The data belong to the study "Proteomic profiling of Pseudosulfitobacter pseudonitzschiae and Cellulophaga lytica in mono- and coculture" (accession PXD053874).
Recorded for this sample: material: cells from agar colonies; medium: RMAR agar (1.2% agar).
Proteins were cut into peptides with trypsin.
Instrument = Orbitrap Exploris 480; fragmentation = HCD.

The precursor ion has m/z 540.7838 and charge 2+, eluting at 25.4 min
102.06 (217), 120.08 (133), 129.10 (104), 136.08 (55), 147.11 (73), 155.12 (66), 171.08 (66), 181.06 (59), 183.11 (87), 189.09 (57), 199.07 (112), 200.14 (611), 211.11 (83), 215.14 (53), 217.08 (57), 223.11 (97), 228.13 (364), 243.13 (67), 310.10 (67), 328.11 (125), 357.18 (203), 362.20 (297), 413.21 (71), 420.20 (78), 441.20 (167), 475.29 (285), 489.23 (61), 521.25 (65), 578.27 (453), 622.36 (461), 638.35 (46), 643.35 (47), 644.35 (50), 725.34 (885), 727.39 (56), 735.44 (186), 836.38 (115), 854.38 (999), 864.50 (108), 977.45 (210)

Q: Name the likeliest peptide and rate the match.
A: TDEFLTNLK (confidence 95%)

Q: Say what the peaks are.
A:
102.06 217 imm E
120.08 133 imm F
129.10 104 y1-H2O+
136.08 55 ?
147.11 73 y1+
155.12 66 ?
171.08 66 ?
181.06 59 ?
183.11 87 ?
189.09 57 a2+
199.07 112 b2-H2O+
200.14 611 ?
211.11 83 ?
215.14 53 ?
217.08 57 b2+
223.11 97 ?
228.13 364 ?
243.13 67 ?
310.10 67 ?
328.11 125 b3-H2O+
357.18 203 ?
362.20 297 ?
413.21 71 ?
420.20 78 ?
441.20 167 ?
475.29 285 y4+
489.23 61 ?
521.25 65 ?
578.27 453 ?
622.36 461 ?
638.35 46 ?
643.35 47 ?
644.35 50 ?
725.34 885 ?
727.39 56 ?
735.44 186 y6+
836.38 115 ?
854.38 999 ?
864.50 108 ?
977.45 210 ?
Probable co-eluting peptide: NLEFGTGGMR, 2+, precursor 541.26. Ions: b2+ 228.13, b3+ 357.18, y4+ 420.20, y5+ 521.25, y6+ 578.27, y7+ 725.34, y8+ 854.38